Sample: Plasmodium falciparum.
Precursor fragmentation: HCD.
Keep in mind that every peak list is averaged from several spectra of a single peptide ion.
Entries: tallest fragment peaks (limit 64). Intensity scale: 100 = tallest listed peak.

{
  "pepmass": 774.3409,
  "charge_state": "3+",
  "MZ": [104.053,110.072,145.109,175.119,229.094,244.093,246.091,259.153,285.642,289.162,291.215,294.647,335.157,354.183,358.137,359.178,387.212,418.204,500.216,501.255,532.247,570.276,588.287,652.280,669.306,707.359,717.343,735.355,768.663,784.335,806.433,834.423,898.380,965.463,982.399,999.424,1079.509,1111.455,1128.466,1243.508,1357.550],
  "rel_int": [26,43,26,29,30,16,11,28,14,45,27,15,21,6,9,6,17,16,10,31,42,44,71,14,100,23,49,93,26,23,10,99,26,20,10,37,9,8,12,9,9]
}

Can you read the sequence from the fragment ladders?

A neutral mass of 2320.001 Da follows from the precursor at m/z 774.3409 with charge 3+.

The y series is read from the C-terminus and starts from water plus a proton (19.018):
y1 175.119: +156.101 = R
y2 289.162: +114.043 = N
y3 418.204: +129.042 = E
y4 532.247: +114.043 = N
y5 669.306: +137.059 = H
y6 784.335: +115.029 = D
y7 898.380: +114.045 = N
y8 999.424: +101.044 = T
y9 1128.466: +129.042 = E
Going from the last y ion to the whole peptide (MH+): 1192.54 = a gap (residues unknown)

b ions: N-terminus first, starting mass one proton (1.007):
b1 259.153: +258.146 = N with the terminal +144.10
b2 387.212: +128.059 = Q
b3 501.255: +114.043 = N
b4 588.287: +87.032 = S
b5 735.355: +147.068 = F
b6 834.423: +99.068 = V
b7 965.463: +131.040 = M
b8 1079.509: +114.046 = N

The complement of y 1128.466 lies 114.04 from b 1079.509: N

Peptide matched to the spectrum: [iTRAQ4plex]-NQNSFVMNNETNDHNENR, computed mass 2320.001 Da.

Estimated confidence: 0.99
Ions assigned: 104.05 = imm. M, 110.07 = imm. H, 145.11 = whole tag, 175.12 = y1, 229.09 = internal NN, 244.09 = internal NE, 246.09 = internal MN, 259.15 = b1, 289.16 = y2, 335.16 = y5++, 358.14 = internal NNE, 387.21 = b2, 418.20 = y3, 500.22 = y8++, 501.26 = b3, 532.25 = y4, 570.28 = b4-H2O, 588.29 = b4, 652.28 = y5-NH3, 669.31 = y5, 707.36 = a5, 717.34 = b5-H2O, 735.36 = b5, 768.66 = p-NH3+++, 784.34 = y6, 806.43 = a6, 834.42 = b6, 898.38 = y7, 965.46 = b7, 982.40 = y8-NH3, 999.42 = y8, 1079.51 = b8, 1128.47 = y9